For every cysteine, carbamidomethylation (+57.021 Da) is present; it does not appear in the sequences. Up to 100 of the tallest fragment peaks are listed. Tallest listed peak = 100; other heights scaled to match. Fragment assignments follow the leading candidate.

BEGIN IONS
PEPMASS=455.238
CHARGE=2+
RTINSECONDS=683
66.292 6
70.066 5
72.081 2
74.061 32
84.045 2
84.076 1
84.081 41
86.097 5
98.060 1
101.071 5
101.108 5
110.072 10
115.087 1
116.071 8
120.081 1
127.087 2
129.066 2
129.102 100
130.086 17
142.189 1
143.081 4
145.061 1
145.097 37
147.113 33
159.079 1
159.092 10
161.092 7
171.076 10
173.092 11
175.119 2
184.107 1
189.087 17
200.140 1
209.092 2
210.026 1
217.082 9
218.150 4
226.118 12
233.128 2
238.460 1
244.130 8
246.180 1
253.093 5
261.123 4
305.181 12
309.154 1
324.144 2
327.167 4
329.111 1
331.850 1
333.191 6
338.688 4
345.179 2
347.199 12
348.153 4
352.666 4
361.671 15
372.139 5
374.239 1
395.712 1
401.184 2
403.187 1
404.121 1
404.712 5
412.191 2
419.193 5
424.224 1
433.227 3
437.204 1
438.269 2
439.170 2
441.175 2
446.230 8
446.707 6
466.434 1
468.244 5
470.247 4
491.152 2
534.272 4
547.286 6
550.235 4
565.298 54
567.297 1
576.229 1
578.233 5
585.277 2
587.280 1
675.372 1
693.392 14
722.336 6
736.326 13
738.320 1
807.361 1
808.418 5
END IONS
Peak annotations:
147.113 → y1 +K
218.150 → y2 +A
305.181 → y3 +S
468.244 → y4 +Y
565.298 → y5 +P
693.392 → y6 +K
347.199 → y6²⁺
808.418 → y7 +D
404.712 → y7²⁺
217.082 → b2 +TD
345.179 → b3 +K
129.102 → y1-H2O
130.086 → y1-NH3
200.140 → y2-H2O
547.286 → y5-H2O
338.688 → y6-NH3²⁺
395.712 → y7-H2O²⁺
327.167 → b3-H2O
587.280 → b5-H2O
74.061 → a1
189.087 → a2
446.230 → precursor-H2O²⁺
348.153 → PYS internal
419.193 → PYSA internal
70.066 → imm P
84.081 → imm K-NH3
101.108 → imm K
First choice: TDKPYSAK
Certainty: firm
Mods: none
Molecular formula: C40H64N10O14
Calculated mass: 908.4603 Da
Explained intensity: 60%
Cleavages seen: 7 of 7
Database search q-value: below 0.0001
From protein: Claudin-4 (CLDN4, O14493)
Order not fixed by the main ion series: none
Further peaks fit a co-eluting peptide: STHDHWK [z=2] - y2 333.191, b4 441.175, y3 470.247, b5 578.233, y4 585.277, y5 722.336

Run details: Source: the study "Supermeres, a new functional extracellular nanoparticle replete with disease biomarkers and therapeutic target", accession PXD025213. The sample was sourced from Homo sapiens. Proteins were digested with trypsin. The mass spectrometer used was Q Exactive Plus, with HCD as the fragmentation method.